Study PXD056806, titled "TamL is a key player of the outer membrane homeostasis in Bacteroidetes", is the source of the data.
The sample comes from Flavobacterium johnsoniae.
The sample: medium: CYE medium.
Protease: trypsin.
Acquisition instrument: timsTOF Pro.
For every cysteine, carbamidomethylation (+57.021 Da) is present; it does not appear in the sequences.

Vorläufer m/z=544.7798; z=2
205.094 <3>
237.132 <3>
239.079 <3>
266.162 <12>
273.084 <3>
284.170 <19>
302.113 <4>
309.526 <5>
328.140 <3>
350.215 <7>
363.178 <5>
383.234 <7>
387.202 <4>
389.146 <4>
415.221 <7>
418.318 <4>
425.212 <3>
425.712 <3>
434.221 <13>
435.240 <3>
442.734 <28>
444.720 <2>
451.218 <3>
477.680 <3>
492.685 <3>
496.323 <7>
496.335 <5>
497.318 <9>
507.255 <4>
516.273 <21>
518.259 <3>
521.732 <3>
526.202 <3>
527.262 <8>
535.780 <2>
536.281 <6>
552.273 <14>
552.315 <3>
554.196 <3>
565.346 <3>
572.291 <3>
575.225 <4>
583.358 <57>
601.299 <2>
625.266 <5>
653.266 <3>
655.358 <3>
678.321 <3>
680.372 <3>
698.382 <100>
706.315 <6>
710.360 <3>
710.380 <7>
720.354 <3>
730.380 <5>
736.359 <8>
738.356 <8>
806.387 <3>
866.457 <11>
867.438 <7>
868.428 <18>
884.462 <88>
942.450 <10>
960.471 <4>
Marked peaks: 284.17 y2; 383.23 y3; 496.32 y4; 583.36 y5; 698.38 y6; 884.46 y7; 442.73 y7^2; 516.27 y8^2; 205.09 b2; 706.32 b6; 942.45 b8; 266.16 y2-18; 565.35 y5-18; 680.37 y6-18; 866.46 y7-18; 867.44 y7-17; 434.22 y7-17^2; 507.26 y8-18^2; 575.23 b5-18; 363.18 a3; 678.32 a6; 535.78 precursor-18^2; 302.11 int. WD; 350.22 int. LVH; 389.15 int. WDS; 415.22 int. DSLV
Suggested sequence: GFWDSLVHK
Confidence in the match: near certain, 99%
Formula: C52H73N13O13
Calculated mass: 1087.5451 Da
Error: -0.0 ppm
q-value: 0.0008
Precursor neutral mass: 1087.545 Da
Order taken from the database: none